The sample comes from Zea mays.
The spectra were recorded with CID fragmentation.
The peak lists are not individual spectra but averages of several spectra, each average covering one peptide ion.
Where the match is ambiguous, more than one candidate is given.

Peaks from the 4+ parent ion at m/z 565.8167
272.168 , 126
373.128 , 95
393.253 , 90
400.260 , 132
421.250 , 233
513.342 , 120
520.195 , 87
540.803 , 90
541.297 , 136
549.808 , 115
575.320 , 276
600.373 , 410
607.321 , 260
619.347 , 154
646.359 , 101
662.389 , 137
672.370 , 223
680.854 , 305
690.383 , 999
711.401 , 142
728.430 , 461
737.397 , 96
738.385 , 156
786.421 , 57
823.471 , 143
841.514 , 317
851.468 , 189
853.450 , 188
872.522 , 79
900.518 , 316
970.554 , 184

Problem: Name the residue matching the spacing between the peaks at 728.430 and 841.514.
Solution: A gap of 113.084 fits leucine or isoleucine (L/I), residue mass 113.084.

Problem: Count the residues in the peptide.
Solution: Its length is 20 residues.

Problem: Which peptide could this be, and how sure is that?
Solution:
  AVLHPTAPLFDQELQSLKPR: 99%

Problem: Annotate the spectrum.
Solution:
* 272.168 = y2
* 373.128 = int(DQE)
* 393.253 = a4
* 400.260 = y3
* 421.250 = b4
* 513.342 = y4
* 520.195 = int(FDQE)
* 540.803 = y9-18^2
* 541.297 = y9-17^2
* 549.808 = y9^2
* 600.373 = y5
* 607.321 = y10^2
* 619.347 = b6
* 662.389 = a7
* 672.370 = b7-18
* 680.854 = y11^2
* 690.383 = b7
* 711.401 = y6-17
* 728.430 = y6
* 737.397 = y12^2
* 841.514 = y7
* 872.522 = a9
* 900.518 = b9
* 970.554 = y8

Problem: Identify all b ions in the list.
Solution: b4, b6, b7 and b9.

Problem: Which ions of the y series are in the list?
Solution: y2, y3, y4, y5, y6, y7, y8, y9, y10, y11 and y12.

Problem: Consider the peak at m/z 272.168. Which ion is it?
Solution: Ion y2 is the peak at m/z 272.168: the last 2 residues (PR), charge 1+.